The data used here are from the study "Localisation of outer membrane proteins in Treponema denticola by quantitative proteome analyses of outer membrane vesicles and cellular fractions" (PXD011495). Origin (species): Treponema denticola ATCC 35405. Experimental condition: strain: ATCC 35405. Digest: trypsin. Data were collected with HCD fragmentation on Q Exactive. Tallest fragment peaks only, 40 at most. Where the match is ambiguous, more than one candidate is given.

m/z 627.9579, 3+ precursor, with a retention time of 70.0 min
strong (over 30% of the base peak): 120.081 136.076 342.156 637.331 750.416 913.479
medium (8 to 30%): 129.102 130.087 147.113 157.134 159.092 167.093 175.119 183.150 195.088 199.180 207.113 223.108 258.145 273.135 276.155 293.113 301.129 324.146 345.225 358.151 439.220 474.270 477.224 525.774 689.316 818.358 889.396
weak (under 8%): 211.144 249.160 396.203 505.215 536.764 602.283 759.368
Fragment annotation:
m/z 147.113: y1+ +K
m/z 276.155: y2+ +E
m/z 439.220: y3+ +Y
m/z 602.283: y4+ +Y
m/z 689.316: y5+ +S
m/z 818.358: y6+ +E
m/z 889.396: y7+ +A
m/z 759.368: b6+
m/z 129.102: y1-H2O+
m/z 130.087: y1-NH3+
m/z 258.145: y2-H2O+
m/z 120.081: imm(F)
m/z 136.076: imm(Y)
m/z 159.092: imm(W)
ID: KSEWLDSFAESYYEK (99%)
Modifications: none | Molecular formula: C87H120N18O29 | Monoisotopic mass: 1880.8469 Da | Precursor error: +2.7 ppm | Explained intensity: 38% | Protein match: Phosphate acetyltransferase (pta, Q73RP3) | Location: 74-88 | Residues the ladder does not order: K1-D6, S7-F8